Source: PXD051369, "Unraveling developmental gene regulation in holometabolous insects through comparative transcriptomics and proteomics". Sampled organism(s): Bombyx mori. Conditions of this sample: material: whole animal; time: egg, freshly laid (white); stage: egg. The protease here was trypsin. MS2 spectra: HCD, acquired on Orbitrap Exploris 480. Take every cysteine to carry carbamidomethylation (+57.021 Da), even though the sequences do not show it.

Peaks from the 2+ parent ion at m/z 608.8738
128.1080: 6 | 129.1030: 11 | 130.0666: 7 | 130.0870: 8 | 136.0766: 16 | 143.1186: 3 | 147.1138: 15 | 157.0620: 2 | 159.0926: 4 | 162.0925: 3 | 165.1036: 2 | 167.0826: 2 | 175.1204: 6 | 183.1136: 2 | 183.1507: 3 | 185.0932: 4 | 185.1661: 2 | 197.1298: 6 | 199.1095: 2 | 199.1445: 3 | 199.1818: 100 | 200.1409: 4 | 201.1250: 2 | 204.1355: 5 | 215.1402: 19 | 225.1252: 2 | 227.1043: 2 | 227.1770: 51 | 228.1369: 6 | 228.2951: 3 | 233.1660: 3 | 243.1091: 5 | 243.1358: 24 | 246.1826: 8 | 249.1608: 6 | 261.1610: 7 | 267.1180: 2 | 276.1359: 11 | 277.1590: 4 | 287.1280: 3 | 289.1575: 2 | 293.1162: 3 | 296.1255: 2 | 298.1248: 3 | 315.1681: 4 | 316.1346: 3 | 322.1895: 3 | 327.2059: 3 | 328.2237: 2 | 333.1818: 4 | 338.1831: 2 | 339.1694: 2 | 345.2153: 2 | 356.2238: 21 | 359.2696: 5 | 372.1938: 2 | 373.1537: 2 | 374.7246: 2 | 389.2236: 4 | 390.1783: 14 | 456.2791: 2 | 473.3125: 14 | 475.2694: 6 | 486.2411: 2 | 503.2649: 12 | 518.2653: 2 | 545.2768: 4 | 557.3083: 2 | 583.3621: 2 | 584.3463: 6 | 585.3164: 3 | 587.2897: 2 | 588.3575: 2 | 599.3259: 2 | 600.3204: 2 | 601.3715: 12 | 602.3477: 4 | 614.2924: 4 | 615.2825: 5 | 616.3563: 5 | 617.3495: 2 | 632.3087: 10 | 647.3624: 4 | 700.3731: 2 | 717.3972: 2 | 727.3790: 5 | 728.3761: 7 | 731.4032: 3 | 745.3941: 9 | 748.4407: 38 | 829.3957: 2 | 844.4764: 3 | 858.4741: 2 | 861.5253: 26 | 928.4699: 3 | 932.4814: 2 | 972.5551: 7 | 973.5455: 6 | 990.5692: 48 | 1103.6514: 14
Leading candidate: ILEIFQNIVK (99%)
Mods: none; Calculated monoisotopic mass: 1215.7227 Da; Error: +8.5 ppm; Bonds covered: 9 of 9; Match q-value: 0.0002; Measured neutral mass: 1215.733 Da; Order not shown by the fragments: none
Assignments: y1-H2O at 129.1030, y1-NH3 at 130.0870, y1 at 147.1138, a2 at 199.1818, int. NI-CO at 200.1409, int. LE-CO at 215.1402, int. LE-H2O at 225.1252, b2 at 227.1770, int. NI at 228.1369, int. IF-CO at 233.1660, int. QN at 243.1091, int. LE at 243.1358, y2 at 246.1826, int. IF at 261.1610, int. FQ at 276.1359, int. NIV at 327.2059, a3 at 328.2237, b3 at 356.2238, y3 at 359.2696, y6²⁺ at 374.7246, int. IFQ at 389.2236, int. FQN at 390.1783, y4 at 473.3125, int. IFQN at 503.2649, int. EIFQ at 518.2653, y5-NH3 at 584.3463, y5 at 601.3715, y6 at 748.4407, b7 at 858.4741, y7 at 861.5253, y8-H2O at 972.5551, y8-NH3 at 973.5455, y8 at 990.5692, y9 at 1103.6514